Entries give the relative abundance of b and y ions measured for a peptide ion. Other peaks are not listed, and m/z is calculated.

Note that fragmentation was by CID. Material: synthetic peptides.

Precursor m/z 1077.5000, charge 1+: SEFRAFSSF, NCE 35
520.251 <5> b4,
591.289 <2> b5,
714.357 <7> y6,
738.357 <2> b6,
825.389 <2> b7,
861.425 <100> y7,
912.421 <5> b8

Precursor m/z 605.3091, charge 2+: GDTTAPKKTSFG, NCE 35
223.108 <4> y2,
274.103 <3> b3,
375.151 <3> b4,
382.719 <12> y7(2+),
400.219 <2> b8(2+),
411.187 <9> y4,
418.237 <8> y8(2+),
446.188 <10> b5,
450.743 <2> b9(2+),
468.761 <10> y9(2+),
494.259 <3> b10(2+),
519.285 <100> y10(2+),
539.282 <10> y5,
543.241 <3> b6,
567.793 <15> b11(2+),
576.798 <6> y11(2+),
667.377 <3> y6,
671.336 <4> b7,
764.430 <89> y7,
799.431 <6> b8,
835.467 <18> y8,
900.479 <5> b9,
936.515 <5> y9,
987.511 <6> b10,
1037.563 <2> y10

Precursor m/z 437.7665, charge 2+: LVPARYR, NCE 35
175.119 <2> y1,
213.160 <3> b2,
331.690 <100> y5(2+),
338.182 <2> y2,
381.250 <5> b4,
662.373 <24> y5,
700.414 <2> b6

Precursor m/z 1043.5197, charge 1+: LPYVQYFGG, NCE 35
374.207 <3> b3,
443.193 <4> y4,
473.276 <9> b4,
571.251 <7> y5,
601.334 <28> b5,
670.320 <11> y6,
764.398 <68> b6,
833.383 <5> y7,
911.466 <100> b7,
930.436 <13> y8,
968.488 <81> b8

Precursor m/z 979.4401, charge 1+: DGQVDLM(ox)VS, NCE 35
515.210 <2> b5,
580.265 <2> y5,
628.294 <12> b6,
679.333 <2> y6,
775.329 <36> b7,
864.413 <2> y8,
874.398 <100> b8

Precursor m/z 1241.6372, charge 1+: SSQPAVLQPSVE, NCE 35
431.214 <16> y4,
559.272 <14> y5,
570.288 <13> b6,
672.356 <11> y6,
683.372 <12> b7,
771.425 <4> y7,
811.431 <100> b8,
908.484 <5> b9,
939.515 <42> y9,
995.516 <3> b10,
1067.573 <5> y10,
1094.584 <47> b11